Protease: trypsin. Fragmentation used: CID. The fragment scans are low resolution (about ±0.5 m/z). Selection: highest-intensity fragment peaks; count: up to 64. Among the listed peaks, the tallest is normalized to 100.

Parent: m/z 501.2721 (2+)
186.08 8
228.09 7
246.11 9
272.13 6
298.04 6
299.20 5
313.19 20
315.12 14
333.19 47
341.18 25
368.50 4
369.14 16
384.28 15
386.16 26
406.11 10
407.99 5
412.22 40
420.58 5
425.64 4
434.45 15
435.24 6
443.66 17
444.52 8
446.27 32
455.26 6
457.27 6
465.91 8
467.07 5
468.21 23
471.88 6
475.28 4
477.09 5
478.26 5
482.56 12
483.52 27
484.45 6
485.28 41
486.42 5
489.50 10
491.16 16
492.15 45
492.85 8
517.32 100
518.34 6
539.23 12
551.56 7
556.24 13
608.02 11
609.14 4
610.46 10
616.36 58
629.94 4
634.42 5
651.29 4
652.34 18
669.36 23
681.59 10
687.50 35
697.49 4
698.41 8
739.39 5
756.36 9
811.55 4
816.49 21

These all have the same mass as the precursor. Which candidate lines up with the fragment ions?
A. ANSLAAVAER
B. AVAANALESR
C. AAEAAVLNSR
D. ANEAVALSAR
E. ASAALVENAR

The answer is D, ANEAVALSAR. The b and y ion matches total 7 for A, 2 for B, 3 for C, 15 for D and 4 for E.

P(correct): 0.99
Peak identities:
246.11  y2
333.19  y3
446.27  y4
517.32  y5
616.36  y6
687.50  y7
816.49  y8
465.91  y9^2
186.08  b2
315.12  b3
386.16  b4
485.28  b5
556.24  b6
669.36  b7
756.36  b8
228.09  y2-18
298.04  b3-17
369.14  b4-17
468.21  b5-17
539.23  b6-17
651.29  b7-18
652.34  b7-17
739.39  b8-17
492.15  parent-18^2
486.42  b5 M+1
518.34  y5 M+1